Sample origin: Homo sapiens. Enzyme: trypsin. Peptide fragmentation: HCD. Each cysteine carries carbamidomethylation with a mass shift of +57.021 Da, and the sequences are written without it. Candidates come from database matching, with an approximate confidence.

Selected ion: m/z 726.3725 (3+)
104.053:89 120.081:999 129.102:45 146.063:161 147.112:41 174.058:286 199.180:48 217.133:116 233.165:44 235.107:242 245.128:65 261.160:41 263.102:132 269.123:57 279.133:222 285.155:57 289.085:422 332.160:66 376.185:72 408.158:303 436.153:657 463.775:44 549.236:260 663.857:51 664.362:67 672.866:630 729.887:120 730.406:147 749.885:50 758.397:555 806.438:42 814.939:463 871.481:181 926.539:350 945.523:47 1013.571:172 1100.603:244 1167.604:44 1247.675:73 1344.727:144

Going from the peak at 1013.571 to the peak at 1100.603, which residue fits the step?
The residue matching the gap of 87.032 is serine (S), residue mass 87.032.

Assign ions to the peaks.
y1 +K: 147.112
y8: 926.539
y8++: 463.775
y9 +S: 1013.571
y10 +S: 1100.603
y11 +F: 1247.675
y12 +P: 1344.727
y12++: 672.866
y13++ +N: 729.887
y14++ +G: 758.397
y15++ +L: 814.939
y16++ +L: 871.481
b1 +(ac)-M: 174.058
b2 +D: 289.085
b3 +F: 436.153
b4 +L: 549.236
y1-H2O: 129.102
y12-H2O++: 663.857
y14-NH3++: 749.885
a1: 146.063
a3: 408.158
int(PF-CO): 217.133
int(FL-CO): 233.165
int(FS): 235.107
int(PF): 245.128
int(FL): 261.160
int(DF): 263.102
int(GNP): 269.123
int(LGN): 285.155
int(PFS): 332.160
int(DFL): 376.185
M immonium: 104.053
F immonium: 120.081
y12-H2O++ isotope: 664.362

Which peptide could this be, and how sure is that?
* (ac)-MDFLLGNPFSSPVGQRIEK	99%

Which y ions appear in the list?
y1, y8, y9, y10, y11, y12, y13, y14, y15 and y16.

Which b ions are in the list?
b1, b2, b3 and b4.